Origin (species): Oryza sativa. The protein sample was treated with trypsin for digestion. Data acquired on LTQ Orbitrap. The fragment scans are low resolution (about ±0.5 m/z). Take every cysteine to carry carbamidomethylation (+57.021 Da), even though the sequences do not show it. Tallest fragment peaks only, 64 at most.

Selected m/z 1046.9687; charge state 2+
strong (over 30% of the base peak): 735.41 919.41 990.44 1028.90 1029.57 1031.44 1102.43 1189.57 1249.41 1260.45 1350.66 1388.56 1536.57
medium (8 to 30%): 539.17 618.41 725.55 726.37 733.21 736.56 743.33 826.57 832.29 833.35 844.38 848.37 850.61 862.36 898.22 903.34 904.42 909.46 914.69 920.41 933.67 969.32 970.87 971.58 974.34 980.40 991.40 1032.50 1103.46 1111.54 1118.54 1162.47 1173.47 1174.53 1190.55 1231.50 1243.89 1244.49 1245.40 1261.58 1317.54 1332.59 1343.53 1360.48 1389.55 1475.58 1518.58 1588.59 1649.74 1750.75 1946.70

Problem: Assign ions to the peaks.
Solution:
| m/z | ion |
|---|---|
| 618.41 | y6 |
| 733.21 | y7 +D |
| 862.36 | y8 +E |
| 1162.47 | y11 +DNA |
| 1249.41 | y12 +S |
| 1350.66 | y13 +T |
| 1536.57 | y14 +W |
| 1649.74 | y15 +L |
| 1750.75 | y16 +T |
| 743.33 | b6 |
| 844.38 | b7 +T |
| 1231.50 | b11 |
| 1360.48 | b12 +E |
| 1475.58 | b13 +D |
| 1946.70 | b18 |
| 1518.58 | y14-18 |
| 539.17 | b5-18 |
| 726.37 | b6-17 |
| 1343.53 | b12-17 |
| 903.34 | a8 |
| 1332.59 | a12 or y13-18 |

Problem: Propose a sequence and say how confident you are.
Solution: DNLTLWTSDNAEDGGDEIK
P(correct): 99%

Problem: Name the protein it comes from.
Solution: 14-3-3-like protein GF14-F (GF14F, Q06967), residues 232 to 250.

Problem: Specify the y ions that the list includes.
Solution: y6, y7, y8, y11, y12, y13, y14, y15 and y16.

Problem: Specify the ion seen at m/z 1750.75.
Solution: Identity of m/z 1750.75: y16 - the last 16 residues (TLWTSDNAEDGGDEIK), charge 1+.